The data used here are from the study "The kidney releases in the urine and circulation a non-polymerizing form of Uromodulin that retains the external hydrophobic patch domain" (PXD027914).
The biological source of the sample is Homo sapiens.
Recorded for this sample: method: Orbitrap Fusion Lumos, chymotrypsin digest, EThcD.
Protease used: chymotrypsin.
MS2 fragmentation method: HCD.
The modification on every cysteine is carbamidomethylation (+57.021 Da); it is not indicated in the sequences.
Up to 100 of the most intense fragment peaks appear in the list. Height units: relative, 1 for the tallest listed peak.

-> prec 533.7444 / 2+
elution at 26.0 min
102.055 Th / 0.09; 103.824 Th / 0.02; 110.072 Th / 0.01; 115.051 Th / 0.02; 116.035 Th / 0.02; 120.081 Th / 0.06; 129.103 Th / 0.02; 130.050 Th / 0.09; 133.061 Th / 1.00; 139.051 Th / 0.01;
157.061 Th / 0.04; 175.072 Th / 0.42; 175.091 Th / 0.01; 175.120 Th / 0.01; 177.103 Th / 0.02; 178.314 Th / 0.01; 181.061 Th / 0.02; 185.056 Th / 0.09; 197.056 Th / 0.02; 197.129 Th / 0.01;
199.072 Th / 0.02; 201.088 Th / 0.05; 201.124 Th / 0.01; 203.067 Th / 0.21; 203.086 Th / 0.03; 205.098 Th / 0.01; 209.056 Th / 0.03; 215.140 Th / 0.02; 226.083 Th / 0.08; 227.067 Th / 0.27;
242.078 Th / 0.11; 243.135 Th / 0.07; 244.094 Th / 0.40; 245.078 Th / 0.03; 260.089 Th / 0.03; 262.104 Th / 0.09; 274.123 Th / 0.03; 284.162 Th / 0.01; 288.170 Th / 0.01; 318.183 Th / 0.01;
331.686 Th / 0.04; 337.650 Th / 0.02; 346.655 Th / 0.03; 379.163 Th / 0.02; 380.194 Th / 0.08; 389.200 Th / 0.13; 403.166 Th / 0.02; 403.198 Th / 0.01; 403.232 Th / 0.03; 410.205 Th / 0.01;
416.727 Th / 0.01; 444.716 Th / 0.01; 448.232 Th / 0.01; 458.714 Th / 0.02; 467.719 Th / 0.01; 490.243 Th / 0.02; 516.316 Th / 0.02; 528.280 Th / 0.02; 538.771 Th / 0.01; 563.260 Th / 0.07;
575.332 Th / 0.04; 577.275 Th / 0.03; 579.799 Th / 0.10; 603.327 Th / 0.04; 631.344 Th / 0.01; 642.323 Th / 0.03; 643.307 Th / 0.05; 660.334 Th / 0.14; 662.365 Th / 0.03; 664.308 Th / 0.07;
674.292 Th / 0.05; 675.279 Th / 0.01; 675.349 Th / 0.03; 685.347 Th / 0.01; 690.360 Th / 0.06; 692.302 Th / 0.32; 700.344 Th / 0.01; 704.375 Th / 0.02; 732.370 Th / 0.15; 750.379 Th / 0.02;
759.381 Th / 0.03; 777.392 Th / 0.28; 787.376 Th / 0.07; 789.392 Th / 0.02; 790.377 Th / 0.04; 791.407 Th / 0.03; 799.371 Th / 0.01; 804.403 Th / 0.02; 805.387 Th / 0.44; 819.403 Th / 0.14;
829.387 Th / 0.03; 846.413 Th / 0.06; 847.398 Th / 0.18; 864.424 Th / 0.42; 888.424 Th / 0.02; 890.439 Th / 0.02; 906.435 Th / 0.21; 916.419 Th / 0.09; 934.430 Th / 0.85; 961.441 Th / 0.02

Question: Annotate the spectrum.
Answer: y1 (133.061); y2 (262.104); y5 (660.334); y7 (864.424); b2 (203.067); b3 (260.089); b5 (563.260); b6 (692.302); b6^2+ (346.655); b7 (805.387); b7^2+ (403.198); b8 (934.430); b8^2+ (467.719); y1-18 (115.051); y1-17 (116.035); y2-18 (244.094); y2-17 (245.078); y5-18 (642.323); y5-17 (643.307); y6-18 (789.392); y6-17 (790.377); y7-18 (846.413); y7-17 (847.398); b2-18 (185.056); b3-18 (242.078); b6-18 (674.292); b6-17 (675.279); b6-18^2+ (337.650); b7-18 (787.376); b8-18 (916.419); b8-18^2+ (458.714); a2 (175.072); a6 (664.308); a7 (777.392); a8 (906.435); internal GF-28 (177.103); internal GF (205.098); internal EI-28 (215.140); internal EI (243.135); internal SGFR (448.232); internal GFRE (490.243); internal REIE (528.280); Imm-E (102.055); Imm-F (120.081)

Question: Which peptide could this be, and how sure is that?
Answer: DSGFREIEN (firm)